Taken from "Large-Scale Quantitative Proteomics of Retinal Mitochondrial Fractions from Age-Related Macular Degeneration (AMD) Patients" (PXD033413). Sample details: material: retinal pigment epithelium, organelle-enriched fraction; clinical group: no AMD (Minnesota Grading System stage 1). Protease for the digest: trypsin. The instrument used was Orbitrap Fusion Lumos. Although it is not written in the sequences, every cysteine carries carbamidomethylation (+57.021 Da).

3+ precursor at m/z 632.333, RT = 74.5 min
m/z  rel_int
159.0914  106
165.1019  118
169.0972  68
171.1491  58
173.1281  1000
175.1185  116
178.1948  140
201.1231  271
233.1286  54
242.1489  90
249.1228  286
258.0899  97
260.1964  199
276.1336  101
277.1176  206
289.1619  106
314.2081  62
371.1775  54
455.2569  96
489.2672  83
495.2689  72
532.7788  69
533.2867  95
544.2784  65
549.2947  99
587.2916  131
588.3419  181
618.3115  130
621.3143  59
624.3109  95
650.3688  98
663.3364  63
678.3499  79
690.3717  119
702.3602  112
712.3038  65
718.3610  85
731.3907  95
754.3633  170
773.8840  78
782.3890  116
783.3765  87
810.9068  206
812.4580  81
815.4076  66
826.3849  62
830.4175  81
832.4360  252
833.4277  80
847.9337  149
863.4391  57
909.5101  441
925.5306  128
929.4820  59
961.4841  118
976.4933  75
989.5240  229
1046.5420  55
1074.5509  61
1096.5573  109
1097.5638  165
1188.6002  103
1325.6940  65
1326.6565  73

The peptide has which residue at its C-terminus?
The residue is lysine (K).

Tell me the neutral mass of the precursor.
1893.977 Da [(m/z − 1.00728) × 3].

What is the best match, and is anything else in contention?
{"SIIQQHNLETLENDIK": "almost certain, 99%"}

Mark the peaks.
173.13 → a2
201.12 → b2
260.20 → y2
314.21 → b3
489.27 → y4
618.31 → y5
663.34 → y11 2+
718.36 → y12-H2O 2+
731.39 → y6
782.39 → y13-H2O 2+
815.41 → y7-NH3
832.44 → y7
847.93 → y14 2+
961.48 → y8
1046.54 → b9-NH3
1074.55 → y9
1188.60 → y10
1325.69 → y11

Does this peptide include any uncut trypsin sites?
Count: 0.

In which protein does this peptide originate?
Phosphatidylinositol 4-phosphate 3-kinase C2 domain-containing subunit alpha (PIK3C2A, O00443), residues 857 to 872.

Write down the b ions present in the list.
b2 and b3.

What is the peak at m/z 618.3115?
The peak at m/z 618.3115 is the ion y5, which here means the last 5 residues (ENDIK), charge 1+.